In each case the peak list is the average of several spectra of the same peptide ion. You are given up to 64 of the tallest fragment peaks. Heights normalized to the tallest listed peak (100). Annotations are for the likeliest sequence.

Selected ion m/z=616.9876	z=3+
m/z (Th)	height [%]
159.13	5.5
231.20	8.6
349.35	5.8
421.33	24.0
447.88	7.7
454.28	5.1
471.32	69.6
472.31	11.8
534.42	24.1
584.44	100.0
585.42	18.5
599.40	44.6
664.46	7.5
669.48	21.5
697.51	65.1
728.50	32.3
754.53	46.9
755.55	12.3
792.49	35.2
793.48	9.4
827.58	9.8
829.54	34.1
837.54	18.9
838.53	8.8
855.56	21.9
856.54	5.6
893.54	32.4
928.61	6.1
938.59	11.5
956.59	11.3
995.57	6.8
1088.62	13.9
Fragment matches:
y3: 421.33
y4: 534.42
y6: 792.49
y7: 893.54
b4: 471.32
b5: 584.44
b6: 697.51
b6(2+): 349.35
b8: 855.56
b9: 956.59
b4-NH3: 454.28
b8-H2O: 837.54
b9-H2O: 938.59
a6: 669.48
a8: 827.58
a9: 928.61
b7 or y13(2+): 754.53
b4 13C: 472.31
b5 13C: 585.42
y6 13C: 793.48
b8-H2O 13C: 838.53
b8 13C: 856.54
Possible peptides:
  RANEIIGTTTEELVM(ox)R	very strong
Mods: oxidation on M15; Chemical formula: C76H133N23O28S; Calculated mass: 1847.9411 Da; Matched intensity: 76%; Order not shown by the fragments: R1-E4, G7-T8, V14-R16

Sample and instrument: Sample from Zea mays. MS2 fragmentation method: HCD. Expect fragment mass errors of up to 0.5 m/z.